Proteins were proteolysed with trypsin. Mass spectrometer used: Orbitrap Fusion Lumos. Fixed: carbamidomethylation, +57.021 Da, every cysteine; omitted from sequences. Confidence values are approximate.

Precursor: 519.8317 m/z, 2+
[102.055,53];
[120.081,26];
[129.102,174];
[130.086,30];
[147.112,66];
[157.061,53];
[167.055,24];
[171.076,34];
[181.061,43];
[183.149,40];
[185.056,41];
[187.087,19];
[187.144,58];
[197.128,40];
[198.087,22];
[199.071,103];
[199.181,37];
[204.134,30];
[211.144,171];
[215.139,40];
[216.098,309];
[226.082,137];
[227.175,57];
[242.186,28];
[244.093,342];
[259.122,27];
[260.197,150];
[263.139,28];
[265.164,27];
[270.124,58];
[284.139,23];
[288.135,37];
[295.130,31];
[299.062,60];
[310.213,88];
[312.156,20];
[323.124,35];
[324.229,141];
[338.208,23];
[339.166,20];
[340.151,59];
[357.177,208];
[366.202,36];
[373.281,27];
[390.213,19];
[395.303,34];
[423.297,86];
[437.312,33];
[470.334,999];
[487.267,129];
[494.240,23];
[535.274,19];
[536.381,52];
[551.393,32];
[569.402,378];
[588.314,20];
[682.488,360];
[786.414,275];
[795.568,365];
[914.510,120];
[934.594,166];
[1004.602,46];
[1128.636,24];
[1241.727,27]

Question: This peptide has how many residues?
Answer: 9 residues long.

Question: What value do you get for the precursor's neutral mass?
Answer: Computed: 1037.649 Da. Method: (m/z − 1.00728) × 2.

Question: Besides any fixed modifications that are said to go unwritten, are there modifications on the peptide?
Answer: No, none to report.

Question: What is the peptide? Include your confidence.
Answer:
1) NELIVPLIK	high

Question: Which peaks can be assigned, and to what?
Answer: 470.334 y4, 569.402 y5, 795.568 y7, 682.488 y6, 244.093 b2, 216.098 a2, 357.177 b3, 129.102 y1-H2O, 211.144 internal-PL, 260.197 y2, 324.229 internal-PLI, 226.082 b2-H2O, 310.213 internal-IVP, 423.297 internal-LIVP, 147.112 y1, 340.151 b3-NH3, 227.175 internal-LI, 102.055 immonium E, 183.149 internal-PL-CO, 197.128 internal-VP, 199.181 internal-LI-CO, 130.086 y1-NH3, 242.186 y2-H2O, 373.281 y3, 339.166 b3-H2O

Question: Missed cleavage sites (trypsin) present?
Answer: No site was missed.

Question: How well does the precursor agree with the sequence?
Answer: m/z calculated: 519.8315. Resulting error: +0.4 ppm.

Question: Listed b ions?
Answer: b2 and b3.

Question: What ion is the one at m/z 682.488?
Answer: The peak at m/z 682.488 is y6: the last 6 residues (IVPLIK), charge 1+.